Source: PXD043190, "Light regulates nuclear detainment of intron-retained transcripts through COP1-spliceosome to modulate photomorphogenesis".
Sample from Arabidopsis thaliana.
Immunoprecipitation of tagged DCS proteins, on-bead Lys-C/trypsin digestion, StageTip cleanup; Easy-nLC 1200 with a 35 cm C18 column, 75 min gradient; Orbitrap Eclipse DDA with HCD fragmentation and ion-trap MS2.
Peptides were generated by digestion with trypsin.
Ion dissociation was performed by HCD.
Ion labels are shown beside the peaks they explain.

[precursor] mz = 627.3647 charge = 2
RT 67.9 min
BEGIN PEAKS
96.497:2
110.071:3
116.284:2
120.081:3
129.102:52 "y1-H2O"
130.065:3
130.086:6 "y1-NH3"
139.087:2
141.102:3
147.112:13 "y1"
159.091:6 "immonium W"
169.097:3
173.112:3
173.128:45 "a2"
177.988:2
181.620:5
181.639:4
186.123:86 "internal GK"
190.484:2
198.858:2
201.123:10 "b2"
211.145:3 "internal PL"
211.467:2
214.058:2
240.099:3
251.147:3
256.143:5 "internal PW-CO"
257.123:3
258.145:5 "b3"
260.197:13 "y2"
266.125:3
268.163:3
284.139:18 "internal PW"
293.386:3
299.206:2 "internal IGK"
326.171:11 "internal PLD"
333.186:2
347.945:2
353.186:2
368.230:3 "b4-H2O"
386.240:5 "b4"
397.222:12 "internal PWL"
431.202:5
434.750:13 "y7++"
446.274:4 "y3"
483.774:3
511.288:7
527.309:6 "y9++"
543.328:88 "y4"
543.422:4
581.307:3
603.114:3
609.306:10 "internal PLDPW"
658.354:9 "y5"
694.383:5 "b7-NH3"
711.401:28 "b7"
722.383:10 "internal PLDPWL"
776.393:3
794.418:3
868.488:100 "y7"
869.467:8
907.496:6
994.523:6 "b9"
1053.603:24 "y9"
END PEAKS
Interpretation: SIGKPLDPWLK, almost certain, 99%
PTMs: none
Chemical formula: C60H96N14O15
Calculated mass: 1252.7180 Da
Bonds covered: 8 of 10
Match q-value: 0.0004
Source protein: UDP-glucose 6-dehydrogenase 4 (UGD4, Q9FM01)
Observed mass: 1252.715 Da
Order taken from the database: S1-I2, P5-L6